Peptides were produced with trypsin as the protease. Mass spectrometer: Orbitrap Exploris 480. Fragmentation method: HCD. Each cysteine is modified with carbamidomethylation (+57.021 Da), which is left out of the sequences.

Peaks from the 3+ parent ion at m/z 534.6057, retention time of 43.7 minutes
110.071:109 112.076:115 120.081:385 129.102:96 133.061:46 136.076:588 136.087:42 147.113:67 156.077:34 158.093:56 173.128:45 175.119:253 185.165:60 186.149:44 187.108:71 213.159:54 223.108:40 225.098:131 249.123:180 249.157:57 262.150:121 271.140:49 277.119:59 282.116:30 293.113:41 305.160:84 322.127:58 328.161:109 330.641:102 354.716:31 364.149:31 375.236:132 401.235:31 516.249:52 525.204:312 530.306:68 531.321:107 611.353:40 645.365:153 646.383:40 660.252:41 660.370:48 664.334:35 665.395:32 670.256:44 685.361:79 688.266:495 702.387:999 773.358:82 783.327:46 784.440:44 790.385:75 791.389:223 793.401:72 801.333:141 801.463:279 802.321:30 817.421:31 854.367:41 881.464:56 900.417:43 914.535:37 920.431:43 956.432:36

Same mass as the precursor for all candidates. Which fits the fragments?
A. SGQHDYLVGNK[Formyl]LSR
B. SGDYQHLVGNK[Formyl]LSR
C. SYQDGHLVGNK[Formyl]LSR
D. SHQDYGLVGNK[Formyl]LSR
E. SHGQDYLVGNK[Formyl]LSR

The answer is SHGQDYLVGNK[Formyl]LSR, option E. b and y ions matched to peaks: 12 for A, 11 for B, 11 for C, 12 for D and 14 for E.

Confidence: highly likely
Assigned peaks:
110.071 → imm H
136.076 → imm Y
158.093 → y1-NH3
175.119 → y1
185.165 → internal LV-CO
213.159 → internal LV
225.098 → b2
262.150 → y2
271.140 → internal NK[Formyl]
282.116 → b3
328.161 → internal GNK[Formyl]
375.236 → y3
401.235 → y7(2+)
525.204 → b5
530.306 → y9-H2O(2+)
531.321 → y4
645.365 → y5
670.256 → b6-H2O
685.361 → y6-NH3
688.266 → b6
702.387 → y6
783.327 → b7-H2O
784.440 → y7-NH3
801.463 → y7
900.417 → b8
914.535 → y8